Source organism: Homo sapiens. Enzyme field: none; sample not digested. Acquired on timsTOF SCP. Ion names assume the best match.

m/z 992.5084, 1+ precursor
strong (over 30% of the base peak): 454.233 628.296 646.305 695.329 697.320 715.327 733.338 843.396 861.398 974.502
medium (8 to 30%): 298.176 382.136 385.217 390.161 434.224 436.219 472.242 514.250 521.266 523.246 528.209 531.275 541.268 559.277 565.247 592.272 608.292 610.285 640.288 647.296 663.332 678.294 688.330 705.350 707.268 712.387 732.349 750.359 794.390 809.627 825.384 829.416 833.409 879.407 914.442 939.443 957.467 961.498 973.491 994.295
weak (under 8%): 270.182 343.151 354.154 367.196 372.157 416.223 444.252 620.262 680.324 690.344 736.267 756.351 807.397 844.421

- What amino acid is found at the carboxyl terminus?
  It is leucine or isoleucine (L/I).

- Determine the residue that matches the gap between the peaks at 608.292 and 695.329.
  Between the peaks lies a gap of 87.037, matching serine (S), for which the residue mass is 87.032.

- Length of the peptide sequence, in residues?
  The peptide is 10 residues long.

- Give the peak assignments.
  - y(4), 434.22
- y(5) +S, 521.27
- y(6) +S, 608.29
- y(7) +S, 695.33
- b(3) +SPI, 298.18
- b(4) +S, 385.22
- b(5) +S, 472.24
- b(6) +S, 559.28
- b(7) +S, 646.31
- b(8) +S, 733.34
- b(9) +Q, 861.40
- y(7)-17, 678.29
- b(5)-18, 454.23
- b(6)-18, 541.27
- b(7)-18, 628.30
- b(8)-18, 715.33
- b(9)-18, 843.40
- a(3), 270.18
- a(5), 444.25
- a(6), 531.28
- a(8), 705.35
- a(9), 833.41
- precursor-18, 974.50
- int(SSSQ), 390.16

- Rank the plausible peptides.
  SPISSSSSQL
Estimated probability: 0.99

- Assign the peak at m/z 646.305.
  The signal at m/z 646.305 corresponds to b(7), namely the first 7 residues (SPISSSS), charge 1+.

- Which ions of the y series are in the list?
  y4, y5, y6 and y7.

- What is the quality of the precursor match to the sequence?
  Calculation gives m/z 992.4895, hence an error of +19.1 ppm.

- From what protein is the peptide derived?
  Histone-lysine N-methyltransferase SETD1B (SETD1B, Q9UPS6), residues 531 to 540.